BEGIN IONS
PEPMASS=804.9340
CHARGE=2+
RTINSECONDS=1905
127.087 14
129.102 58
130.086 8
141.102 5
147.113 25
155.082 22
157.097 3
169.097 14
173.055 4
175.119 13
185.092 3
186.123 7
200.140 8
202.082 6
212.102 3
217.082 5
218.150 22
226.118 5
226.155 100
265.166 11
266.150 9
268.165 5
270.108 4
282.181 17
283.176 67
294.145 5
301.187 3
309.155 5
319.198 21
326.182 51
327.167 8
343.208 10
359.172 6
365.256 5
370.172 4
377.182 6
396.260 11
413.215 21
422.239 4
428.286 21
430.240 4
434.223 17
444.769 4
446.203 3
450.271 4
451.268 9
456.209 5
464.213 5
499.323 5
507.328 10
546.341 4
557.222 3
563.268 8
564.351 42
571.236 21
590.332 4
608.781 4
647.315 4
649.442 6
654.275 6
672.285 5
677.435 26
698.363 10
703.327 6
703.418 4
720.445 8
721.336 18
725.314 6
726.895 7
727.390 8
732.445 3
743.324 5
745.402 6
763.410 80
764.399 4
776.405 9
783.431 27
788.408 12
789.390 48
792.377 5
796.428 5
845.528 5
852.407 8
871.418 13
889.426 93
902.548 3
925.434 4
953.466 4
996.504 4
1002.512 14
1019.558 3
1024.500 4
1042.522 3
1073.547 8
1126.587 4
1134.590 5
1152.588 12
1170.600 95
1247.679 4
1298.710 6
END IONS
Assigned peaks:
147.11 y1 +K
218.15 y2 +A
319.20 y3 +T
434.22 y4 +D
563.27 y5 +E
721.34 y7 +GT
792.38 y8 +A
889.43 y9 +P
1002.51 y10 +L
1073.55 y11 +A
1170.60 y12 +P
726.90 y15^2+ +GPK
157.10 b1 +[Carbamyl]-L
720.45 b7
444.77 b9^2+ +PA
130.09 y1-NH3
200.14 y2-H2O
301.19 y3-H2O
703.33 y7-H2O
871.42 y9-H2O
1152.59 y12-H2O
422.24 b4-NH3
590.33 b6-NH3
703.42 b7-NH3
129.10 a1
186.12 a2
283.18 a3
796.43 p-NH3^2+
226.12 int(PAG)
282.18 int(PAL)
327.17 int(PAGT)
450.27 int(PALPA)
456.21 int(PAGTE)
507.33 int(PKPAL)
571.24 int(PAGTED)
727.39 y15^2+ 13C
Top candidate: [Carbamyl]-LGPKPALPAGTEDTAK
Estimated confidence: 0.99
Modified residues: carbamylation on the N-terminus | Chemical formula: C70H117N19O24 | Explained intensity: 45% | Bond coverage: 12 of 15 | Protein: Gelsolin (GSN, P06396) | Location: 274-289 | Residues the ladder does not order: G2-K4, G10-T11

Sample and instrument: The sample under study is from Homo sapiens. Recorded for this sample: clinical group: histologically normal; time: adult; material: monocytes; extract: basic reversed-phase peptide fractionation; method: basic reversed-phase fractionation, LTQ Orbitrap Elite; fraction: 03. Frag. method: HCD.